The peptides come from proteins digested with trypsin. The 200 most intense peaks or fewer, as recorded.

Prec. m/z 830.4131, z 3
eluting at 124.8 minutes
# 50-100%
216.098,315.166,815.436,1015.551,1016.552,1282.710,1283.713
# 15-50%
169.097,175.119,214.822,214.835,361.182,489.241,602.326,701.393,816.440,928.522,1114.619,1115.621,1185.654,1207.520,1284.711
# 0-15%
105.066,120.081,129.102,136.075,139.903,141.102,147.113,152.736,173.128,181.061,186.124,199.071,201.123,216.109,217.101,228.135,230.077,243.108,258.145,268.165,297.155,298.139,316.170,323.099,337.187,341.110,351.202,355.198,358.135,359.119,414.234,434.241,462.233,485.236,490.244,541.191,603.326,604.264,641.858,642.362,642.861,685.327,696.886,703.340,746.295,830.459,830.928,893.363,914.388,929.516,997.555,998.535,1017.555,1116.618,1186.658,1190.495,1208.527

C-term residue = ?
R = arginine.

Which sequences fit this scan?
  SQVFSTAEDNQPAVSINVLQGER, probability 99%

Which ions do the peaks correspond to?
120.081 imm F
141.102 int(PA-CO)
169.097 int(PA)
173.128 int(SI-CO)
175.119 y1
199.071 b2-NH3
201.123 int(SI)
216.098 b2
217.101 b2 iso1
228.135 int(QV)
230.077 int(DN)
243.108 int(NQ)
258.145 int(AVS)
268.165 int(PAV)
297.155 b3-H2O
298.139 b3-NH3
315.166 b3
316.170 b3 iso1
341.110 int(EDN-H2O)
351.202 y6^2
355.198 int(PAVS)
358.135 int(DNQ)
359.119 int(EDN)
361.182 y3
414.234 int(VSIN)
434.241 a4
462.233 b4
489.241 y4
490.244 y4 iso1
602.326 y5
603.326 y5 iso1
641.858 y12^2
642.362 y12^2 iso1
642.861 y12^2 iso2
696.886 y13-H2O^2
701.393 y6
703.340 b7-H2O
815.436 y7
816.440 y7 iso1
928.522 y8
1015.551 y9
1016.552 y9 iso1
1017.555 y9 iso2
1114.619 y10
1115.621 y10 iso1
1116.618 y10 iso2
1185.654 y11
1186.658 y11 iso1
1190.495 b11-NH3
1207.520 b11
1208.527 b11 iso1
1282.710 y12
1283.713 y12 iso1
1284.711 y12 iso2